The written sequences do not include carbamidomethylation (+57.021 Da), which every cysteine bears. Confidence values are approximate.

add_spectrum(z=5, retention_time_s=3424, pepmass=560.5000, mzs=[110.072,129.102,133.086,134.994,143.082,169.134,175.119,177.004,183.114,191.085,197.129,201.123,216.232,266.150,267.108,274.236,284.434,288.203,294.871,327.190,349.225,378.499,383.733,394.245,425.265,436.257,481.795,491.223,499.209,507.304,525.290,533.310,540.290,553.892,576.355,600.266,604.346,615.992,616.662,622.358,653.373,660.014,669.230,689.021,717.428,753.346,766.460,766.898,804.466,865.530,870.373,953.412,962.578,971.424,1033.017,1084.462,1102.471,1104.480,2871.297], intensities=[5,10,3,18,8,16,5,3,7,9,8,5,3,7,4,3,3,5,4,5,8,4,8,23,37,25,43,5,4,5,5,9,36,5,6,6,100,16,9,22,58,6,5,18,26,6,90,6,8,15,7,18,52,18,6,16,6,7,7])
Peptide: EVKPPALSMSNLHEATMPVLLDHLR
Assignment confidence: highly likely, 90%
Modifications: none
Share of listed intensity explained: 71%
Species: Homo sapiens
Neutral mass: 2797.464 Da
Fragment assignments: 604.346 is b6-H2O; 766.460 is y6; 653.373 is y5; 962.578 is y8; 481.795 is y8++; 425.265 is y3; 540.290 is y4; 717.428 is b7-H2O; 436.257 is b4-H2O; 394.245 is int. KPPA; 622.358 is b6; 615.992 is y16+++; 169.134 is int. PV-CO; 865.530 is y7; 533.310 is b5-H2O; 383.733 is y6++; 804.466 is b8-H2O; 197.129 is int. PV; 266.150 is int. PPA; 201.123 is a2; 327.190 is y5++; 110.072 is immonium H; 175.119 is y1; 288.203 is y2; 267.108 is int. HE

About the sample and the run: organism=Homo sapiens. The protein sample was treated with trypsin for digestion. The method of fragmentation was HCD.